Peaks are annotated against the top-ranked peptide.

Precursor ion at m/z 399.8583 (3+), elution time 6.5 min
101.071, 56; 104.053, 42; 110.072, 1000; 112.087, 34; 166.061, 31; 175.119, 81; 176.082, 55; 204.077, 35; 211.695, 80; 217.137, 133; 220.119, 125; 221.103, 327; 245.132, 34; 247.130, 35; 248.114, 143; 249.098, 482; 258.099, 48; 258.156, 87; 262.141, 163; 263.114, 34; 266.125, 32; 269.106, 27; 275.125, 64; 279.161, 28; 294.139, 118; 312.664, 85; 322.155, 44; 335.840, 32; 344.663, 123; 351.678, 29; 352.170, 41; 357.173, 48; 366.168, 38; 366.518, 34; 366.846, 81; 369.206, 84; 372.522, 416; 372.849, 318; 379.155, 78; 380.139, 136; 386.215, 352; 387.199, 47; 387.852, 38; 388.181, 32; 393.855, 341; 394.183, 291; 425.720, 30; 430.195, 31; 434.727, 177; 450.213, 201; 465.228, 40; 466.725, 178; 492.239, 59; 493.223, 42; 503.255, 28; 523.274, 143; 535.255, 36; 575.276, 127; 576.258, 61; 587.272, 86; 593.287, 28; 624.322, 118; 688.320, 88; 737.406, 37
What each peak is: {"175.12": "y_1 +R", "322.16": "y_2 +M[Oxidation]", "450.21": "y_3 +Q", "587.27": "y_4 +H", "294.14": "y_4^2+", "688.32": "y_5 +T", "344.66": "y_5^2+", "466.73": "y_7^2+ +ML", "535.26": "y_8^2+ +H", "357.17": "y_8^3+", "266.13": "b_2 +QH", "258.16": "y_2-CH4SO", "386.22": "y_3-CH4SO", "523.27": "y_4-CH4SO", "262.14": "y_4-CH4SO^2+", "624.32": "y_5-CH4SO", "312.66": "y_5-CH4SO^2+", "737.41": "y_6-CH4SO", "434.73": "y_7-CH4SO^2+", "503.26": "y_8-CH4SO^2+", "248.11": "b_2-H2O", "249.10": "b_2-NH3", "379.16": "b_3-H2O", "380.14": "b_3-NH3", "492.24": "b_4-H2O", "493.22": "b_4-NH3", "593.29": "b_5-H2O", "366.17": "b_6-NH3^2+", "430.20": "b_7-NH3^2+", "101.07": "a_1", "393.86": "p-H2O^3+", "394.18": "p-NH3^3+", "217.14": "internal-ML-CO", "245.13": "internal-ML", "269.11": "internal-HM", "104.05": "M immonium", "110.07": "H immonium", "112.09": "R-NH3 immonium"}
First choice: QHMLTHQM[Oxidation]R
Confidence: 0.99
Also possible: none
Mods: oxidation on M8
Chemical formula: C48H80N18O14S2
Calculated mass: 1196.5543 Da
Matched intensity: 70%
Cleavages seen: 7 of 8
Protein's organism: Homo sapiens

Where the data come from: Sample: Homo sapiens. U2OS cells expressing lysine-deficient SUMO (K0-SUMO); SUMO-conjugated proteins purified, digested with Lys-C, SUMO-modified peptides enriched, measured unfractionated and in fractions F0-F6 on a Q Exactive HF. Conditions of this sample: strain: U2OS; material: cells; extract: SUMO-modified peptides enriched; method: Q Exactive HF, fractionated; fraction: fraction 5. Precursors were fragmented using HCD.